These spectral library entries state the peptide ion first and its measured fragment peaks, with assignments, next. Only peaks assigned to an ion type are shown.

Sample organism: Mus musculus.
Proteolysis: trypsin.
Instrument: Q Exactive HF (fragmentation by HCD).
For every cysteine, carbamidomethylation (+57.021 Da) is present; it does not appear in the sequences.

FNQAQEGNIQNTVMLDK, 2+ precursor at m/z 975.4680
120.081, 100 "F immonium"
129.102, 41 "y(1)-H2O"
130.086, 24 "y(1)-NH3"
147.112, 71 "y(1)"
200.102, 25 "int(QA)"
242.149, 22 "int(IQ)"
243.109, 40 "int(NQ)"
262.117, 49 "b(2)"
262.139, 56 "y(2)"
314.145, 12 "int(NQA)"
373.149, 33 "b(3)-NH3"
375.223, 44 "y(3)"
390.176, 77 "b(3)"
461.213, 34 "b(4)"
506.264, 77 "y(4)"
605.331, 29 "y(5)"
706.374, 24 "y(6)"
820.419, 40 "y(7)"
931.458, 23 "y(8)-NH3"
948.480, 48 "y(8)"
1232.627, 54 "y(11)"
1361.678, 41 "y(12)"
1560.759, 24 "y(14)"
Reliability: 99%

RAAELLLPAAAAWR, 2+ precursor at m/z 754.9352
141.102, 11 "int(PA-CO)"
157.108, 21 "y(1)-H2O"
158.092, 11 "y(1)-NH3"
159.091, 67 "W immonium"
169.097, 12 "int(PA)"
175.118, 100 "y(1)"
199.180, 21 "int(LL-CO)"
227.175, 12 "int(LL)"
240.133, 9 "int(PAA)"
344.170, 13 "y(2)-NH3"
428.223, 12 "b(4)"
468.285, 9 "b(9)++"
742.398, 34 "y(7)"
746.423, 94 "precursor-NH3++"
767.472, 26 "b(7)"
855.482, 10 "y(8)"
1081.650, 21 "y(10)"
1148.676, 29 "b(12)"
1352.766, 21 "y(13)"
Reliability: 99%